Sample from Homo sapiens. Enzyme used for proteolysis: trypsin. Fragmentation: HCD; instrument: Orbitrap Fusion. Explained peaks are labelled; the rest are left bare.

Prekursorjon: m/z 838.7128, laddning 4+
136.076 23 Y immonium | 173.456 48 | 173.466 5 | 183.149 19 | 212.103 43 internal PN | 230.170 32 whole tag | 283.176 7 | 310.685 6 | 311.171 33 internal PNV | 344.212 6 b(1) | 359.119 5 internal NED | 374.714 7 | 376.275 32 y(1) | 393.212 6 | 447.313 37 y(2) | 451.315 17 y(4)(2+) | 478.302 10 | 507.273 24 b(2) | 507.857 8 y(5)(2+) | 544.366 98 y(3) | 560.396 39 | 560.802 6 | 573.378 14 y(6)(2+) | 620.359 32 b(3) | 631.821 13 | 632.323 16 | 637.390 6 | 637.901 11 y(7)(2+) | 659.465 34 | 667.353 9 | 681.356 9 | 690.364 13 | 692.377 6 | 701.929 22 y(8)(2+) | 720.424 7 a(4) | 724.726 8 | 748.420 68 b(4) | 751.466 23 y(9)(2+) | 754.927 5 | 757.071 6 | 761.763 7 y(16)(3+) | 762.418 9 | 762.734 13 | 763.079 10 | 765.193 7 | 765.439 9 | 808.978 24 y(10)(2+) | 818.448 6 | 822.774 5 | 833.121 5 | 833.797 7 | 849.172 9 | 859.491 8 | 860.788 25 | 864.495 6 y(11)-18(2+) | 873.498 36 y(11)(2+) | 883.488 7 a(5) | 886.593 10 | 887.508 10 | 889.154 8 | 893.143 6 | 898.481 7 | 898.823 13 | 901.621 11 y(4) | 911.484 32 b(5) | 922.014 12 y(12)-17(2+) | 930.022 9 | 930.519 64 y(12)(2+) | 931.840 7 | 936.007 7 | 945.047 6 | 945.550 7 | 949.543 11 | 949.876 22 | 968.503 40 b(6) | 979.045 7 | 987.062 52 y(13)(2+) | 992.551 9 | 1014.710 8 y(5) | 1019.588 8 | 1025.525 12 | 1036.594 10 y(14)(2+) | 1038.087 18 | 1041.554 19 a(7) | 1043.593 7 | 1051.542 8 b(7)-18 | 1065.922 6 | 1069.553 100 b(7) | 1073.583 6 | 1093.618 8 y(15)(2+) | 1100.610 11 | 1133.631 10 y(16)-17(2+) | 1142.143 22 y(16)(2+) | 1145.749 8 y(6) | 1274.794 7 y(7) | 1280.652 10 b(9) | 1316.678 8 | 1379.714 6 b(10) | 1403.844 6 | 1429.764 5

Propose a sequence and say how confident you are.
[+229.1629]-NYLQYGTPNVLNEDVQEMLK[+229.1629]PAK[+229.1629], probability 99%